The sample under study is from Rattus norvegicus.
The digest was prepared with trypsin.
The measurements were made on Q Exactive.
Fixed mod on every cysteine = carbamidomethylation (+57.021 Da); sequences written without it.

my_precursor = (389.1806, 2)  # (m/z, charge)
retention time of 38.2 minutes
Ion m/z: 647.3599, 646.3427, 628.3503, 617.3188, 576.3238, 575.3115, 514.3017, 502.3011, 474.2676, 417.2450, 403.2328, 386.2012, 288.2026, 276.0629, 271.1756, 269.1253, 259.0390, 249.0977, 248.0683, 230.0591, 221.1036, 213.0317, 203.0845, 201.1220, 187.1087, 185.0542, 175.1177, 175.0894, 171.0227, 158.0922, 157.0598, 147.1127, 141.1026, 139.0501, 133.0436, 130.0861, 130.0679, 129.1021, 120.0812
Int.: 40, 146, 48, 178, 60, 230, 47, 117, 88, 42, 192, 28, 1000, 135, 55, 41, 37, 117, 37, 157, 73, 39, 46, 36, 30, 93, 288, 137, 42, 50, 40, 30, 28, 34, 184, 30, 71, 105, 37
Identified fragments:
y1 +R: 175.1177
y2 +L: 288.2026
y3 +E: 417.2450
y4 +G: 474.2676
y1-NH3: 158.0922
y2-NH3: 271.1756
Proposed sequence: MGDGELR
Estimated confidence: high
Modified residues: none
Precursor error: -2.6 ppm
Matched intensity: 36%
Bonds covered: 4 of 6
Protein match: LRRGT00197 (rCG_65847, F7F2Z6)
Protein positions: 1-7
Precursor neutral mass: 776.347 Da
Order not fixed by the main ion series: M1-D3